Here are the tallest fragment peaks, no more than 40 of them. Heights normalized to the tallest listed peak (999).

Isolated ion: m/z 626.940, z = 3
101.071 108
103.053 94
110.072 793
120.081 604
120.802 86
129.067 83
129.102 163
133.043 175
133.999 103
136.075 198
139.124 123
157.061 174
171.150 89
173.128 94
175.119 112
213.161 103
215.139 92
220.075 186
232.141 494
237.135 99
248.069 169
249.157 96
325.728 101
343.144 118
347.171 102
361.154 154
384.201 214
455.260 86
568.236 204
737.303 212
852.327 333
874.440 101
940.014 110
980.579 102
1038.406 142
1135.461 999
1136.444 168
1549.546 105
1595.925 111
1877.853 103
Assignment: C[+57.0215]SLFVHPWDMQMDGR
Confidence: very high, 99%
Alternative assignments: nothing close
PTMs: carbamidomethylation on C1; Monoisotopic mass: 1877.8011 Da; Explained intensity: 68%; Bond coverage: 9 of 14; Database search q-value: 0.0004; Protein match: 2-amino-3-carboxymuconate-6-semialdehyde decarboxylase (ACMSD, Q8TDX5); Measured neutral mass: 1877.798 Da; Order not fixed by the main ion series: C1-S2, F4-H6, M10-M12
Labelled peaks:
ion	m/z
Q immonium	101.071
H immonium	110.072
F immonium	120.081
a1	133.043
y1	175.119
a2	220.075
y2	232.141
int(VH)	237.135
b2	248.069
b3-H2O	343.144
y3	347.171
b3	361.154
int(FVH)	384.201
y9^2	568.236
y6	737.303
y7	852.327
y8	1038.406
y9	1135.461

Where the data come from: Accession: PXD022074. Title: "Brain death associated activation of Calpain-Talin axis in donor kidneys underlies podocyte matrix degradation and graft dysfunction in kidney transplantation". Species of origin: Homo sapiens. Conditions of this sample: run type: fraction series; material: kidney cortex biopsy, pooled; fraction: gel slice 16. Protein cleavage by trypsin. Tandem mass spectra were obtained on Q Exactive HF.